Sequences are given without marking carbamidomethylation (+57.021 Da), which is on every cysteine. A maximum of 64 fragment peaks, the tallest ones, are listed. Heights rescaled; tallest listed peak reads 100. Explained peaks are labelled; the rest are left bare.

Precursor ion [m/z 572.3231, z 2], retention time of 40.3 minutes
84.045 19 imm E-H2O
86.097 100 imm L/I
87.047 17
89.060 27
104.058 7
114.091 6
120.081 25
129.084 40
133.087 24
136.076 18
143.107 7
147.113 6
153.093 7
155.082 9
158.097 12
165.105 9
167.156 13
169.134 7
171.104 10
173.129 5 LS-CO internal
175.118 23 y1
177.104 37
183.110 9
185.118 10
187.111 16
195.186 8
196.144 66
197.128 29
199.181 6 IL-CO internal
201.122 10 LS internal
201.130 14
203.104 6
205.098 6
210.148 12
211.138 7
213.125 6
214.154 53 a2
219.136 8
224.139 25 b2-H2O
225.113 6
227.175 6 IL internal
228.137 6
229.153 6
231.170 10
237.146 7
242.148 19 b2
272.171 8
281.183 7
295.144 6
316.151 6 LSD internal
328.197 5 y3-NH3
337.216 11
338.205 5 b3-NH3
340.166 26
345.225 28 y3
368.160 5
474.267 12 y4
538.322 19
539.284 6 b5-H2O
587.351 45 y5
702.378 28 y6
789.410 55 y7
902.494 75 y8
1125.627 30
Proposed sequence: QILSDLEGLR
How sure: very strong
PTMs: none | Chemical formula: C49H86N14O17 | Theoretical neutral mass: 1142.6295 Da | Matched intensity: 46% | Measured neutral mass: 1142.632 Da | Residues the ladder does not order: Q1-I2, G8-L9

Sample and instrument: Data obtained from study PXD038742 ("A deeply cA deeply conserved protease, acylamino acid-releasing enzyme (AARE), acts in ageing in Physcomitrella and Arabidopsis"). The study examines the role of acylamino acid-releasing enzymes (AARE), proteases acting on oxidized proteins, in plant ageing in the moss Physcomitrella and in Arabidopsis. Proteomics here covers immunoprecipitations of Citrine-tagged PpAARE isoforms from Physcomitrella protonema to identify the tagged protein and its interaction partners, including other AARE isoforms. The enzyme used for digestion was trypsin. Which instrument? Q Exactive.